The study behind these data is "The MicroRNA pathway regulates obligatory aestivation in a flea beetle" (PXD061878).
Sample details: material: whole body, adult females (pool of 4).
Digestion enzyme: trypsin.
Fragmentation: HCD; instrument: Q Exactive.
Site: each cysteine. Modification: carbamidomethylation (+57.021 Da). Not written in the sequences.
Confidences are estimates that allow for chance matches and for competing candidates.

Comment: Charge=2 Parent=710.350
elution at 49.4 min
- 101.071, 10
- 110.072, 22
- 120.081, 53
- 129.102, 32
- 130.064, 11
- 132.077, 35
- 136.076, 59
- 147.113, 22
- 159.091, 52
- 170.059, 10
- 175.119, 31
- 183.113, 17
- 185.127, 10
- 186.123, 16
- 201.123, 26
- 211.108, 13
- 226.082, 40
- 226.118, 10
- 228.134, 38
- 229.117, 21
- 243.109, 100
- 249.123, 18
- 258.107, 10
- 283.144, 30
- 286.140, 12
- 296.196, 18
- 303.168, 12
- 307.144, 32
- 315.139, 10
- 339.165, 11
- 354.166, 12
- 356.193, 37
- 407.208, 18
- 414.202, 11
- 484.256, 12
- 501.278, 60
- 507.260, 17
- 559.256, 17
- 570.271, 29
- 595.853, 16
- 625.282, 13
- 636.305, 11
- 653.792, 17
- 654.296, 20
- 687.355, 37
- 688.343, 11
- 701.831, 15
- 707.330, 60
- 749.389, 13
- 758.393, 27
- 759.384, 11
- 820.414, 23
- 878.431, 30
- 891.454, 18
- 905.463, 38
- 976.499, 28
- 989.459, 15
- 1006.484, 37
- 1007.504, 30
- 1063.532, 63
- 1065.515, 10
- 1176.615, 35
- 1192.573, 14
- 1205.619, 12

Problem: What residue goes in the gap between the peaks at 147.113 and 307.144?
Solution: A difference of 160.031 is observed; it matches cysteine (C) with carbamidomethylation, residue mass 160.031.

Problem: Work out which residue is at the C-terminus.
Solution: K, lysine.

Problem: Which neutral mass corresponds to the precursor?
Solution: The neutral mass is 1418.685 Da, from (m/z − 1.00728) × 2.

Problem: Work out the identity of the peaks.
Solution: 101.071 is Imm-Q; 129.102 is y1-H2O; 147.113 is y1; 159.091 is Imm-W; 211.108 is b2-NH3; 228.134 is b2; 307.144 is y2; 507.260 is y4; 636.305 is y5; 654.296 is b5-NH3; 701.831 is p-NH3++; 749.389 is y6; 878.431 is y7; 989.459 is y8-NH3; 1006.484 is y8; 1192.573 is y9

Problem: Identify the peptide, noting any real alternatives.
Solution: LNWQELETVCK
Match probability: 0.99
Next best: n/a

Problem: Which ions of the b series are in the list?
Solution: b2.